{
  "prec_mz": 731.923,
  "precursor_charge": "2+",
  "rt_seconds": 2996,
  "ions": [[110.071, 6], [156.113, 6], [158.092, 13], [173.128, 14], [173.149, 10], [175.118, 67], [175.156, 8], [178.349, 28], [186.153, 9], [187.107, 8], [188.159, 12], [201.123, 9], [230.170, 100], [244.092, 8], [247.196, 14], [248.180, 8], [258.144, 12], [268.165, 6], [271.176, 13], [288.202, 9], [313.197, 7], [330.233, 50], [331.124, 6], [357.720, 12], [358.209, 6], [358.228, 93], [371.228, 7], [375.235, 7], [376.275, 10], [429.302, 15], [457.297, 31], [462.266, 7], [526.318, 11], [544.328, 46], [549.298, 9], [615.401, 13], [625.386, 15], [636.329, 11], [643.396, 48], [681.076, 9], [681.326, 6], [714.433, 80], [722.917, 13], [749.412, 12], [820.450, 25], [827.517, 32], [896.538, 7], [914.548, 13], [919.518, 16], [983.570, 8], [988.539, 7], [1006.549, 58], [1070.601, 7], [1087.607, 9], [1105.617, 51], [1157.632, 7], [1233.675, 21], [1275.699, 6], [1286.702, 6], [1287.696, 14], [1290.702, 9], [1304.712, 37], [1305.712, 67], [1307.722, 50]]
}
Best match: (tmt)-QVSVALSSSSIR, 0.99
Monoisotopic mass: 1461.8354 Da
Bonds covered: 11 of 11
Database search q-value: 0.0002
Protein's organism: Homo sapiens
Precursor neutral mass: 1461.831 Da
Stretches of unproven order: none
Assignments: y1 = 175.118 | y2 = 288.202 | y3 = 375.235 | y4 = 462.266 | y5 = 549.298 | y6 = 636.329 | y7 = 749.412 | y8 = 820.450 | y9 = 919.518 | y10 = 1006.549 | y11 = 1105.617 | b1 = 358.228 | b2 = 457.297 | b3 = 544.328 | b4 = 643.396 | b5 = 714.433 | b6 = 827.517 | b7 = 914.548 | y1-NH3 = 158.092 | y2-NH3 = 271.176 | y3-NH3 = 358.209 | y10-H2O = 988.539 | y11-H2O = 1087.607 | b3-H2O = 526.318 | b4-H2O = 625.386 | b7-H2O = 896.538 | b8-H2O = 983.570 | b9-H2O = 1070.601 | b10-H2O = 1157.632 | a1 = 330.233 | a2 = 429.302 | a4 = 615.401 | p-H2O^2 = 722.917 | internal LS-CO = 173.128 | internal VS = 187.107 | internal LS = 201.123 | internal SVA = 258.144 | internal SVAL = 371.228 | intact tag = 230.170

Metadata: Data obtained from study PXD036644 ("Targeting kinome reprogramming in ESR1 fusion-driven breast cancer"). The study's record names Homo sapiens and Mus musculus. Recorded for this sample: material: patient-derived xenograft tumor; clinical group: ER-positive breast cancer; fraction: 05. Peptides were generated by digestion with trypsin. How were the spectra acquired? On LTQ Orbitrap, using HCD.